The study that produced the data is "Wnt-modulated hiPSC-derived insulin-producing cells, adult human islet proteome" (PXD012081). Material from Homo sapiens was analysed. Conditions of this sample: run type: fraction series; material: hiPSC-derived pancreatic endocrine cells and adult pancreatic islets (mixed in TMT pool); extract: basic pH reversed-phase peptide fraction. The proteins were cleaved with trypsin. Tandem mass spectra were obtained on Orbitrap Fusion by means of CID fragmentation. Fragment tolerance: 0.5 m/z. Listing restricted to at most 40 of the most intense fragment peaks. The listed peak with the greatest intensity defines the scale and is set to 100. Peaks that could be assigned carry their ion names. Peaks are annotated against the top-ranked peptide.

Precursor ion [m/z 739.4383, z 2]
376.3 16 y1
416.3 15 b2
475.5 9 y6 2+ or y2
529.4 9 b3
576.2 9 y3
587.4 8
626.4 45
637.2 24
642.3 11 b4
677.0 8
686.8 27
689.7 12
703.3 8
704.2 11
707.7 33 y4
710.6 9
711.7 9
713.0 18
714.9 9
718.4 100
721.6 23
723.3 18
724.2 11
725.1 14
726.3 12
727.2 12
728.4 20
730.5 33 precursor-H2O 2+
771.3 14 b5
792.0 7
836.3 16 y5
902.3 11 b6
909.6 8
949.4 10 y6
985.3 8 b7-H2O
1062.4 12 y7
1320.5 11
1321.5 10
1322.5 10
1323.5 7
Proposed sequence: [+229.1629]-ADILEMTVK[+229.1629]
Match confidence: 0.99
Formula: C60[13C]8H118N12[15N]2O19S
Monoisotopic mass: 1476.8627 Da
Mass error: -0.5 ppm
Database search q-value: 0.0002
Taxon: Homo sapiens